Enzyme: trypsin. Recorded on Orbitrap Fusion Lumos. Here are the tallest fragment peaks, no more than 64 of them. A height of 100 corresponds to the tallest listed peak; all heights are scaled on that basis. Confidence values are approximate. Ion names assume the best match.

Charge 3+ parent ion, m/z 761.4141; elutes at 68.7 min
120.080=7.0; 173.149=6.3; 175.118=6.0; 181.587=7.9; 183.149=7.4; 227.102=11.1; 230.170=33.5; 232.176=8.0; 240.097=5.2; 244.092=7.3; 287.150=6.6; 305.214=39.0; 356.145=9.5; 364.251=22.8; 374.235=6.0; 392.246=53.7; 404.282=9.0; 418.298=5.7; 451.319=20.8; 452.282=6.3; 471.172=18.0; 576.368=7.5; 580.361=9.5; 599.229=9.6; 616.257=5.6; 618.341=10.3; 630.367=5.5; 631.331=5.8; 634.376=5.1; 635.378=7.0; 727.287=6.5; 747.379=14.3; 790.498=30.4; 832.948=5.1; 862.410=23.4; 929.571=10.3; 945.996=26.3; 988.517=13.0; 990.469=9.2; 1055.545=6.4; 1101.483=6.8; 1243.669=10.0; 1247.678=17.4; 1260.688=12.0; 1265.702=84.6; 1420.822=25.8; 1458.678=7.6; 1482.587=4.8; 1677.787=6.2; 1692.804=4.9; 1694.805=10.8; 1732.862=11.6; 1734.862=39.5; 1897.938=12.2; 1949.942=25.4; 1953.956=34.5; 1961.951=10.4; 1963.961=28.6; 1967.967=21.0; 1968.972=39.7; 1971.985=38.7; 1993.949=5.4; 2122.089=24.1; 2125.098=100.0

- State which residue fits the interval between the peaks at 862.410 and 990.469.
  Taking the difference yields 128.059, in agreement with glutamine (Q), residue mass 128.059.

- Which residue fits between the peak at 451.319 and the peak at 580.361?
  Difference 129.042, in line with glutamate (E) (residue mass 129.043).

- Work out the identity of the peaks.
  451.32: y1; 580.36: y2; 790.50: y4; 1420.82: y9; 832.95: y11++; 946.00: y13++; 392.25: b1; 618.34: b3; 747.38: b4; 862.41: b5; 990.47: b6; 929.57: y5-NH3; 364.25: a1; 356.15: internal-PEE; 471.17: internal-PEED; 599.23: internal-PEEDQ; 727.29: internal-PEEDQQ; 120.08: immonium F; 305.21: tag ion

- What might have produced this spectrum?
  1. [+304.2071]-SPEEDQQAFRPLEK[+304.2071]: 0.99

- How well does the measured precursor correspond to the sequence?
  A theoretical m/z of 761.4139 puts the error at +0.2 ppm.

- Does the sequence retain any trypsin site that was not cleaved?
  No missed sites.

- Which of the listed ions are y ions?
  y1, y2, y4, y9, y11 and y13.

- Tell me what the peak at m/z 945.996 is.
  At m/z 945.996: y13++, corresponding to the last 13 residues (PEEDQQAFRPLEK), charge 2+.